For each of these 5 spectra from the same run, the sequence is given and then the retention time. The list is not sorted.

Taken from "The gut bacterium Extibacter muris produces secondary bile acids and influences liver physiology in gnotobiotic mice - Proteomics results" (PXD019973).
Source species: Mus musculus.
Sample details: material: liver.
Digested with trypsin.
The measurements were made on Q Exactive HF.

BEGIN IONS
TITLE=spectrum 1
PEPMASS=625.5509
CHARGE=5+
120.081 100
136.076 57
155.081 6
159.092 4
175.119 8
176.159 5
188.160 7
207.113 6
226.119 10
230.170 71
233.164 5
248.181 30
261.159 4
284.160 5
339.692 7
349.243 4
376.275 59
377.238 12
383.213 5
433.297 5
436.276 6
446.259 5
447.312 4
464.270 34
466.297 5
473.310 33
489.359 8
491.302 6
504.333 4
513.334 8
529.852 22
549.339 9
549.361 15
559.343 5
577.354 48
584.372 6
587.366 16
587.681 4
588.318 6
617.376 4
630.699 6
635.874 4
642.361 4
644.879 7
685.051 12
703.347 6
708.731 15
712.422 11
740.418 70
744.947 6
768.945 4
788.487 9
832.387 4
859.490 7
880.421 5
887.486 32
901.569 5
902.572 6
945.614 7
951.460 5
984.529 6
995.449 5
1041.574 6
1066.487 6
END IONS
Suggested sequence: [TMT6plex]-FSLYFLAYEDK[TMT6plex]N[Deamidated]DIPK[TMT6plex]DK[TMT6plex]
Reliability: 95%
Fragment matches: 120.081 Imm-F; 136.076 Imm-Y; 230.170 cleaved tag; 233.164 internal-FL-CO; 261.159 internal-FL; 349.243 a1; 376.275 y1; 377.238 b1; 436.276 a2; 446.259 b2-H2O; 464.270 b2; 473.310 y4^2; 491.302 y2; 529.852 y5^2; 549.339 y8^3; 549.361 a3; 559.343 b3-H2O; 577.354 b3; 587.366 y6^2; 587.681 y9^3; 588.318 internal-DK[TMT6plex]N[Deamidated]; 630.699 y10^3; 635.874 y7-H2O^2; 644.879 y7^2; 685.051 y11^3; 703.347 internal-DK[TMT6plex]N[Deamidated]D; 708.731 y12^3; 712.422 a4; 740.418 b4; 859.490 a5; 887.486 b5; 945.614 y4
Retention time: 92.7 min

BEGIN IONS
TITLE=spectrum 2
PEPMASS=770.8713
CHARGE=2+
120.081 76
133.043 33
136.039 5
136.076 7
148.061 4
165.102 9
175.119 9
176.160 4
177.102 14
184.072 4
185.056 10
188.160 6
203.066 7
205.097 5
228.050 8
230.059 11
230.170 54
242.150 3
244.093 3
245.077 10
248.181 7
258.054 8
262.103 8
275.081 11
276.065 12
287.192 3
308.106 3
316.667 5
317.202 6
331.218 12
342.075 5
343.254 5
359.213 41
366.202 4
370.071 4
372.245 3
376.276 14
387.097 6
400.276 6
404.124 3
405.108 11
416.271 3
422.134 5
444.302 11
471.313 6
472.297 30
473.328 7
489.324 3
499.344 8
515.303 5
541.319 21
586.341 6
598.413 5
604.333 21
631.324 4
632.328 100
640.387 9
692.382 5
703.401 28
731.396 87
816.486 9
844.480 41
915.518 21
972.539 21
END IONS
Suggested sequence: [TMT6plex]-EIC[Carbamidomethyl]VLAGFC[Carbamidomethyl]NE
Reliability: 99%
Fragment matches: 120.081 Imm-F; 133.043 Imm-C(cam); 148.061 y1; 177.102 internal-GF-CO; 205.097 internal-GF; 230.170 cleaved tag; 242.150 internal-LAG; 244.093 y2-H2O; 245.077 y2-NH3; 262.103 y2; 275.081 internal-C[Carbamidomethyl]N; 308.106 internal-FC[Carbamidomethyl]; 331.218 a1; 359.213 b1; 404.124 y3-H2O; 405.108 y3-NH3; 422.134 y3; 444.302 a2; 472.297 b2; 604.333 a3; 632.328 b3; 703.401 a4; 731.396 b4; 816.486 a5; 844.480 b5; 915.518 b6; 972.539 b7
Retention time: 96.7 min

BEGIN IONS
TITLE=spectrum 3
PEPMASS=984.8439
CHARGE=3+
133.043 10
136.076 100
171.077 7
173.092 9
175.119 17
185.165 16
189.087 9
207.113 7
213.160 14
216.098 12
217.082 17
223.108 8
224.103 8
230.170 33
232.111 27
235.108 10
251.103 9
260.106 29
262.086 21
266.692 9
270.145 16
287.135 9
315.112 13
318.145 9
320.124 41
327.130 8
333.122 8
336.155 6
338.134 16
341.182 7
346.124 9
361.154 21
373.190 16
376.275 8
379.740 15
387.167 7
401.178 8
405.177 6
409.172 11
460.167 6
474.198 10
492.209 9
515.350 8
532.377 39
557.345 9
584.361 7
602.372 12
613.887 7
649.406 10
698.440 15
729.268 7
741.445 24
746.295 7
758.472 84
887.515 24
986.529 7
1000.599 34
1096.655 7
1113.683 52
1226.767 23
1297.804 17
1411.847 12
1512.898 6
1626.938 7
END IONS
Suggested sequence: SSYATC[Carbamidomethyl]VLVSEENTNAIIIEPEK[TMT6plex]R
Reliability: 99%
Fragment matches: 133.043 Imm-C(cam); 136.076 Imm-Y; 173.092 internal-AT; 175.119 y1; 185.165 internal-VL-CO; 189.087 internal-SE-CO; 207.113 internal-YA-CO; 213.160 internal-VL; 216.098 internal-NT; 217.082 internal-SE; 223.108 internal-SY-CO; 230.170 cleaved tag; 232.111 internal-C[Carbamidomethyl]V-CO; 235.108 internal-YA; 251.103 internal-SY; 260.106 internal-C[Carbamidomethyl]V; 262.086 internal-TC[Carbamidomethyl]; 266.692 y2^2; 287.135 internal-TNA; 315.112 internal-ATC[Carbamidomethyl]-H2O; 318.145 internal-YAT-H2O; 320.124 b3-H2O; 333.122 internal-ATC[Carbamidomethyl]; 336.155 internal-YAT; 338.134 b3; 346.124 internal-SEE; 361.154 internal-TC[Carbamidomethyl]V; 373.190 internal-C[Carbamidomethyl]VL; 379.740 y4^2; 401.178 internal-NTNA; 409.172 b4; 460.167 internal-SEEN; 492.209 b5-H2O; 515.350 y2-NH3; 532.377 y2; 557.345 y7^2; 584.361 internal-PEK[TMT6plex]; 613.887 y8^2; 649.406 y9^2; 741.445 y4-NH3; 758.472 y4; 887.515 y5; 986.529 y15^2; 1000.599 y6; 1096.655 y7-NH3; 1113.683 y7; 1226.767 y8; 1297.804 y9; 1411.847 y10; 1512.898 y11; 1626.938 y12
Retention time: 77.0 min

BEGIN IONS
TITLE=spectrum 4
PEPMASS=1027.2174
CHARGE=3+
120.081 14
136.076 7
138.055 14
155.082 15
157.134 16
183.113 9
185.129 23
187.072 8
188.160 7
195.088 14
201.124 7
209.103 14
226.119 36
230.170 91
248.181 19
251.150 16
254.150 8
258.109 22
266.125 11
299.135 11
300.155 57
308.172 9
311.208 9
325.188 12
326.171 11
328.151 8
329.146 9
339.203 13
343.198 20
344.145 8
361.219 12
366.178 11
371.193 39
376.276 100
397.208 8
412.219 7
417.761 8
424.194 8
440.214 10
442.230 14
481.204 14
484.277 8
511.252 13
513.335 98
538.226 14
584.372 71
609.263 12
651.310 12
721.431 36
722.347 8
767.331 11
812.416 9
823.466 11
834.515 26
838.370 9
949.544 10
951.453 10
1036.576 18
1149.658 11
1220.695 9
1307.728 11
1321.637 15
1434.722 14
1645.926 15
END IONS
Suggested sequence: IADALASAAGHLDDLPGALSALSDLHAHK[TMT6plex]
Reliability: 99%
Fragment matches: 155.082 internal-PG; 157.134 a2; 183.113 internal-LS-H2O; 185.129 b2; 187.072 internal-AD; 195.088 internal-GH; 201.124 internal-LS; 209.103 internal-HA; 226.119 internal-PGA; 230.170 cleaved tag; 251.150 internal-HL; 258.109 internal-ADA; 266.125 internal-AGH; 300.155 b3; 308.172 internal-GHL; 326.171 internal-DLP; 339.203 internal-LPGA; 343.198 a4; 344.145 internal-LDD; 361.219 y4^2; 366.178 internal-HLD; 371.193 b4; 376.276 y1; 417.761 y5^2; 481.204 internal-HLDD; 484.277 b5; 513.335 y2; 584.372 y3; 721.431 y4; 823.466 y14^2; 834.515 y5; 949.544 y6; 1036.576 y7; 1149.658 y8; 1220.695 y9; 1307.728 y10; 1321.637 b14; 1434.722 b15; 1645.926 y14
Retention time: 94.8 min

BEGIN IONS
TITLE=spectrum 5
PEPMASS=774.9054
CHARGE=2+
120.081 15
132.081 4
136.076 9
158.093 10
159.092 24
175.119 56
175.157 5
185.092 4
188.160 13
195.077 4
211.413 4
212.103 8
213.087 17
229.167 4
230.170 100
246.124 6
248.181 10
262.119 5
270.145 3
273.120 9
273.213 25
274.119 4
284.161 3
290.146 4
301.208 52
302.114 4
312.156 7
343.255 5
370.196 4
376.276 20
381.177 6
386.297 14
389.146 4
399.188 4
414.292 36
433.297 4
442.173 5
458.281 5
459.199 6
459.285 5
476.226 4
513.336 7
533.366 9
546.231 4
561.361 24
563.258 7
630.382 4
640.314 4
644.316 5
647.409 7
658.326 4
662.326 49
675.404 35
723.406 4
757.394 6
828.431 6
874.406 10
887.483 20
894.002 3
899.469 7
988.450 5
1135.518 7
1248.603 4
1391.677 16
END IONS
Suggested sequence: [TMT6plex]-ALFNPDVSWDR
Reliability: 99%
Fragment matches: 120.081 Imm-F; 158.093 y1-NH3; 159.092 Imm-W; 175.119 y1; 185.092 internal-PD-CO; 212.103 internal-NP; 213.087 internal-PD; 230.170 cleaved tag; 246.124 internal-SW-CO; 262.119 internal-FN; 273.120 y2-NH3; 273.213 a1; 274.119 internal-SW; 290.146 y2; 301.208 b1; 302.114 internal-WD; 312.156 internal-PDV; 386.297 a2; 389.146 internal-SWD; 399.188 internal-PDVS; 414.292 b2; 459.199 y3-NH3; 476.226 y3; 533.366 a3; 546.231 y4-NH3; 561.361 b3; 563.258 y4; 644.316 y5-H2O; 647.409 a4; 662.326 y5; 675.404 b4; 874.406 y7; 887.483 b6; 988.450 y8; 1135.518 y9; 1248.603 y10
Retention time: 83.5 min